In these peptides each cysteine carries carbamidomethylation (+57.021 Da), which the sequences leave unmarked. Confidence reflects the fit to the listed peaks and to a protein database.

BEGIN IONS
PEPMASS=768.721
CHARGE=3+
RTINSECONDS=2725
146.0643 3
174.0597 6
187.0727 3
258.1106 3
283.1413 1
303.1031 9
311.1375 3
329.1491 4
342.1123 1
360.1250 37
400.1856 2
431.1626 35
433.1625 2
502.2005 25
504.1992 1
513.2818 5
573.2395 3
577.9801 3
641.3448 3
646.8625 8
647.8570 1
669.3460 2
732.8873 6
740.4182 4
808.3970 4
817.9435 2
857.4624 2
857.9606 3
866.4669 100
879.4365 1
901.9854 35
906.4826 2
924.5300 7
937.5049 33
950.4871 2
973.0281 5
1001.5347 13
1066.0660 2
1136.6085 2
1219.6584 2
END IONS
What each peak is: 146.0643: a1; 174.0597: b1; 187.0727: int. EG; 258.1106: int. EGA; 283.1413: int. GAPG; 303.1031: b2; 329.1491: int. EGAA; 342.1123: b3-H2O; 360.1250: b3; 431.1626: b4; 502.2005: b5; 513.2818: y5; 573.2395: b6; 641.3448: y7; 646.8625: y13^2; 732.8873: y15^2; 817.9435: y17^2; 857.4624: y18-H2O^2; 857.9606: y18-NH3^2; 866.4669: y18^2; 901.9854: y19^2; 924.5300: y10; 937.5049: y20^2; 973.0281: y21^2; 1001.5347: y22^2; 1066.0660: y23^2; 1136.6085: y12
Call: (ac)-MEGAAAPVAGDRPDLGLGAPGSPR - 0.99
PTMs: acetylation on the N-terminus
Molecular formula: C97H158N30O33S
Cleavages seen: 13 of 23
Protein match: NUAK family SNF1-like kinase 1 (NUAK1, O60285)
Neutral mass: 2303.141 Da
Order not fixed by the main ion series: V8-A9, G10-D11, P13-D14, L15-L17, G18-A19, P20-R24

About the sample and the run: Derived from Homo sapiens. Protein cleavage by trypsin. The technique used to fragment the peptides was HCD.